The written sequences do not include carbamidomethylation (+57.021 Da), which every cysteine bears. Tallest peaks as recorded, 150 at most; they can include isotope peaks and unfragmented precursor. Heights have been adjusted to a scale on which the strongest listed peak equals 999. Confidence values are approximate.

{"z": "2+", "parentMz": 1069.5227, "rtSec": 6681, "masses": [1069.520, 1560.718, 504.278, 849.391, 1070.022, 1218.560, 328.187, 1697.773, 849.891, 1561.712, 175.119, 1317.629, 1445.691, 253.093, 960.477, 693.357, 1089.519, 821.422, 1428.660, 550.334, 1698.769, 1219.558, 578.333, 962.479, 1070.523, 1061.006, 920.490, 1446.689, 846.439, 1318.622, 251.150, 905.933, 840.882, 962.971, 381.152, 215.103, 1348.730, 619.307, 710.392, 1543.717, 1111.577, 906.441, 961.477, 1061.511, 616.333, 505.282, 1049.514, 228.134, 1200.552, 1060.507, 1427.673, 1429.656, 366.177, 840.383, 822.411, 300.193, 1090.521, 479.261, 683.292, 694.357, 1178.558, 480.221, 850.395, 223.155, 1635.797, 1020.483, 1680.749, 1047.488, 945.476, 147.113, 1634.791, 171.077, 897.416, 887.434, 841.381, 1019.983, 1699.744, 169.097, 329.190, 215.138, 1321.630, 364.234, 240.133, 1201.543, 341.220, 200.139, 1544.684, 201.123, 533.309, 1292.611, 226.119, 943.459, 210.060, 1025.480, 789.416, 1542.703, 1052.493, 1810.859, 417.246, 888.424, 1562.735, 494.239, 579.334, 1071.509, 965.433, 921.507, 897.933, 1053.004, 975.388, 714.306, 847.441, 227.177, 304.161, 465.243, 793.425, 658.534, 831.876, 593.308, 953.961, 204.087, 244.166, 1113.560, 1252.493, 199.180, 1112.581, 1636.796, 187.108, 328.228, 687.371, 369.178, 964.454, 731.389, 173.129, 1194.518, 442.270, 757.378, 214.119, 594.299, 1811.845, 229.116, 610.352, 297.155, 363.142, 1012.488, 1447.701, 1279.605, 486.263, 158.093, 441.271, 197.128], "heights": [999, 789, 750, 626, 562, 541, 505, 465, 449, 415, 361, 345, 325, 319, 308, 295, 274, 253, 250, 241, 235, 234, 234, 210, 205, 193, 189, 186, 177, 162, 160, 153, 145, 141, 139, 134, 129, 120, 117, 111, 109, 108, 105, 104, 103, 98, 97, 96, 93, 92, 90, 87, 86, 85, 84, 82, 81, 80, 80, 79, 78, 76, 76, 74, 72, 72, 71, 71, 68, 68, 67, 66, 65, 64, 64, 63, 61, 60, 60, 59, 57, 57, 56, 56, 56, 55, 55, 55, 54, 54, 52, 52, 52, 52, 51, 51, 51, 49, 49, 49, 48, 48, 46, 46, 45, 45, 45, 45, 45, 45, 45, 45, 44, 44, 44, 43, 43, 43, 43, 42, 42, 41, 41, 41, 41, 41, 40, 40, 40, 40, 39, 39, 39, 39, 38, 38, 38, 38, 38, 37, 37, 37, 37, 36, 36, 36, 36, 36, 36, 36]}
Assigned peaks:
175.119 y1 +R
304.161 y2 +E
417.246 y3 +L
504.278 y4 +S
619.307 y5 +D
789.416 y7 +GL
846.439 y8 +G
960.477 y9 +N
1089.519 y10 +E
1218.560 y11 +E
1317.629 y12 +V
1445.691 y13 +Q
1560.718 y14 +D
1697.773 y15 +H
849.391 y15^2
1810.859 y16 +L
905.933 y16^2
962.479 y17^2 +I
1019.983 y18^2 +D
215.103 b2 +VD
328.187 b3 +I
441.271 b4 +L
578.333 b5 +H
693.357 b6 +D
821.422 b7 +Q
920.490 b8 +V
1292.611 b11 +EEN
158.093 y1-NH3
486.263 y4-H2O
1071.509 y10-H2O
1200.552 y11-H2O
1427.673 y13-H2O
1428.660 y13-NH3
1542.703 y14-H2O
1680.749 y15-NH3
840.383 y15-H2O^2
840.882 y15-NH3^2
897.416 y16-NH3^2
953.961 y17-NH3^2
187.108 a2
300.193 a3
550.334 a5
793.425 a7
1061.006 prec-NH3^2
1069.520 prec^2
173.129 internal SL-CO
199.180 internal IL-CO
200.139 internal QV-CO
201.123 internal SL
223.155 internal LH-CO
227.177 internal IL
228.134 internal QV
229.116 internal DI
251.150 internal LH
253.093 internal HD
364.234 internal ILH
366.177 internal LHD
381.152 internal HDQ
479.261 internal DILH
480.221 internal HDQV
494.239 internal LHDQ
329.190 b3+i
505.282 y4+i
579.334 b5+i
694.357 b6+i
841.381 y15-NH3^2+i
847.441 y8+i
849.891 y15^2+i
850.395 y15^2+2i
906.441 y16^2+i
961.477 y9+i
1020.483 y18^2+i
1061.511 prec-NH3^2+i
1070.022 prec^2+i
1070.523 prec^2+2i
1090.521 y10+i
1219.558 y11+i
1318.622 y12+i
1429.656 y13-NH3+i
1446.689 y13+i
1447.701 y13+2i
1561.712 y14+i
1698.769 y15+i
Putative peptide: VDILHDQVEENGGLDSLER (0.99)
Modifications: none | Formula: C89H144N26O35 | Mass error: +1.0 ppm | Matched intensity: 80% | Cleavages seen: 17 of 18 | Precursor neutral mass: 2137.031 Da | Order taken from the database: G13-L14

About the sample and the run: Species listed for the study: Caenorhabditis elegans and Homo sapiens. Peptides were produced with trypsin as the protease. Note that the data were acquired on Q Exactive HF with HCD fragmentation.